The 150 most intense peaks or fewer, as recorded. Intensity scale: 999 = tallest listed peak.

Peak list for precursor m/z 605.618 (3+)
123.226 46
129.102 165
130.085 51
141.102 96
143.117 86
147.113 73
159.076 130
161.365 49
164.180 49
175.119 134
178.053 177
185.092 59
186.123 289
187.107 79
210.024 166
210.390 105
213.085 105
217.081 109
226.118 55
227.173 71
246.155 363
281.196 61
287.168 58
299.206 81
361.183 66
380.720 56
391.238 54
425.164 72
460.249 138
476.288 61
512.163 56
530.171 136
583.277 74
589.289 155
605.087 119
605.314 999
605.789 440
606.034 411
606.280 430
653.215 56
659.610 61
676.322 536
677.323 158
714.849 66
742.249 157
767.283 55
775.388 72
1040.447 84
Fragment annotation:
* 175.119 = y1 +R
* 246.155 = y2 +A
* 361.183 = y3 +D
* 460.249 = y4 +V
* 589.289 = y5 +E
* 676.322 = y6 +S
* 775.388 = y7 +V
* 186.123 = b1 +[Carbamidomethyl]-K
* 299.206 = b2 +I
* 1040.447 = b9
* 281.196 = b2-H2O
* 141.102 = b2-H2O^2
* 185.092 = int(PD-CO)
* 187.107 = int(VS)
* 213.085 = int(PD)
* 217.081 = int(SE)
* 425.164 = int(PDPD)
* 530.171 = int(PDSDD)
* 677.323 = y6+i
Likeliest peptide: [Carbamidomethyl]-KIPDPDSDDVSEVDAR
Chance of being right: 75%
Runners-up: K[Carbamidomethyl]IPDPDSDDVSEVDAR (5%)
Same sequence; the site is what is uncertain.
Neutral mass: 1813.832 Da

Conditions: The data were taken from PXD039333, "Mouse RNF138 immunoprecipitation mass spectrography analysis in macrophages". Recorded for this sample: organism: Mus musculus; strain: RAW264.7; material: macrophage cells; extract: co-immunoprecipitate, in-gel tryptic digest. Proteolysis was carried out with trypsin. Which instrument and fragmentation? Q Exactive HF and HCD.